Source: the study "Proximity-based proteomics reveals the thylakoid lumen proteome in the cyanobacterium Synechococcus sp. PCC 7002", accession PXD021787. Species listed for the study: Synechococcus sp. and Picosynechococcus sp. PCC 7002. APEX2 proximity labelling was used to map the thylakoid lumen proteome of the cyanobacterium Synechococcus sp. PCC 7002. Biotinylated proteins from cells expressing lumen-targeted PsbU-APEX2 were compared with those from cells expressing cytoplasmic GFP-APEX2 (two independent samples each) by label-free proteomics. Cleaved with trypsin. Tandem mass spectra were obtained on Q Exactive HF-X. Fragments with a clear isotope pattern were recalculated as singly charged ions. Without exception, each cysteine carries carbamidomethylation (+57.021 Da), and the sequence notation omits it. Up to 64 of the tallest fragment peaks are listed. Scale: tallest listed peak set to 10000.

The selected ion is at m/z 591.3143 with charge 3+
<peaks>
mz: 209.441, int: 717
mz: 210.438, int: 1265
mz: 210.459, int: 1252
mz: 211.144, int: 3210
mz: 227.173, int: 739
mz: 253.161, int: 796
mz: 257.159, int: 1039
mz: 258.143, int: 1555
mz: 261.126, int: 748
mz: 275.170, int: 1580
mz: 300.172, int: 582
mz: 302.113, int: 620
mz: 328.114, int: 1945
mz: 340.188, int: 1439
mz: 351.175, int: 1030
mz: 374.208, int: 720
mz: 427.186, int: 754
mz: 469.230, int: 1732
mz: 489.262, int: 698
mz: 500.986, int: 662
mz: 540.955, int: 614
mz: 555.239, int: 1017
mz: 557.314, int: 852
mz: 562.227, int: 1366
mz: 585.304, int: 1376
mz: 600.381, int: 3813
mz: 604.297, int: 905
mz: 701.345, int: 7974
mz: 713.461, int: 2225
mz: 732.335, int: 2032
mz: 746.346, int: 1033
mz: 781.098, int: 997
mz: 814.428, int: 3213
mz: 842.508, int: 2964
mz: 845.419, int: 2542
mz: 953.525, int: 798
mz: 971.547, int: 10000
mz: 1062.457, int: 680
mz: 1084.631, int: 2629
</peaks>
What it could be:
  VADWIM[+15.9949]ILLPDDVQK	confident
Calculated mass: 1770.9226 Da | Intensity explained: 41% | Protein match: Ketol-acid reductoisomerase (NADP(+)) (ilvC, B1XL20) | Residues: 73-87 | Residues whose order the peaks leave open: V1-I5, D12-V13, Q14-K15
Peak assignments:
y6 701.345
y7 814.428
b7 845.419
b6 732.335
int(PDD) 328.114
y2 275.170
a3 258.143
b5 585.304
int(DWIM[+15.9949]) 562.227
y2-H2O 257.159
y6++ 351.175
int(PDDVQ) 555.239
y5 604.297
int(IM[+15.9949]I) 374.208
y4 489.262